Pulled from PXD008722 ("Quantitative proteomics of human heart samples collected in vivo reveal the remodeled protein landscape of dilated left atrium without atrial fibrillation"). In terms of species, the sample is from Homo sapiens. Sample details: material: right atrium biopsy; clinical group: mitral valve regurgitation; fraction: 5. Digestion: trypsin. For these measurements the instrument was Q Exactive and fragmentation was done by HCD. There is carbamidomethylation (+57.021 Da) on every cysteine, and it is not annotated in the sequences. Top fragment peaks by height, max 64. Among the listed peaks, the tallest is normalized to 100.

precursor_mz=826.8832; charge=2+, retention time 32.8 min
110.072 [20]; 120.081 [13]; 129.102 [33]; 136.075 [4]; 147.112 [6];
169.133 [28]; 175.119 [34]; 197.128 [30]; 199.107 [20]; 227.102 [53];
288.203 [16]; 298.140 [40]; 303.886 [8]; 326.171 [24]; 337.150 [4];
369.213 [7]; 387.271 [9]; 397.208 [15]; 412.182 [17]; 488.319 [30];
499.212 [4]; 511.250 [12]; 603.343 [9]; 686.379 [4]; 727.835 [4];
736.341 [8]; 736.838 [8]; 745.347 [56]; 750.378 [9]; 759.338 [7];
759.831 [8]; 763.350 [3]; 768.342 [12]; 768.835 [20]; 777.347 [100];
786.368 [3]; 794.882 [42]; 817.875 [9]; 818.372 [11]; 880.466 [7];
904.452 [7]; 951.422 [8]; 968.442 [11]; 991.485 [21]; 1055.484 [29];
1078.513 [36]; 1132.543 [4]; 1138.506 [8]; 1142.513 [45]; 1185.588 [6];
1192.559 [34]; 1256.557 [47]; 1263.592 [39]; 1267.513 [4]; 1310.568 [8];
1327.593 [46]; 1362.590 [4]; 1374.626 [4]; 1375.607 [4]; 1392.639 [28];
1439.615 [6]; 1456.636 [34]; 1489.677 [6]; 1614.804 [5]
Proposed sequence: VPEANSSW(diox)M(ox)DTVIR, probability 90%
Formula: C69H109N19O26S; Monoisotopic mass: 1651.7512 Da; Mass error: +0.4 ppm; Intensity explained: 85%; Cleavages seen: 13 of 13; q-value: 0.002; Stretches of unproven order: none
Fragment annotation: 777.347 [y13^2], 745.347 [y13-CH4SO^2], 227.102 [int PE], 1256.557 [y10], 1327.593 [y11], 1142.513 [y9], 794.882 [precursor-CH4SO^2], 298.140 [int PEA], 1263.592 [y11-CH4SO], 1078.513 [y9-CH4SO], 1192.559 [y10-CH4SO], 175.119 [y1], 1456.636 [y12], 197.128 [b2], 488.319 [y4], 1055.484 [y8], 169.133 [a2], 1392.639 [y12-CH4SO], 326.171 [b3], 991.485 [y8-CH4SO], 768.835 [y13-NH3^2], 199.107 [int PE-CO], 412.182 [int PEAN], 288.203 [y2], 397.208 [b4], 768.342 [y13-H2O^2], 511.250 [b5], 818.372 [precursor-NH3^2], 968.442 [y7], 603.343 [y5], 387.271 [y3], 750.378 [y6], 817.875 [precursor-H2O^2], 1310.568 [y11-NH3], 951.422 [y7-NH3], 904.452 [y7-CH4SO], 369.213 [a4], 1439.615 [y12-NH3], 499.212 [int PEANS], 686.379 [y6-CH4SO]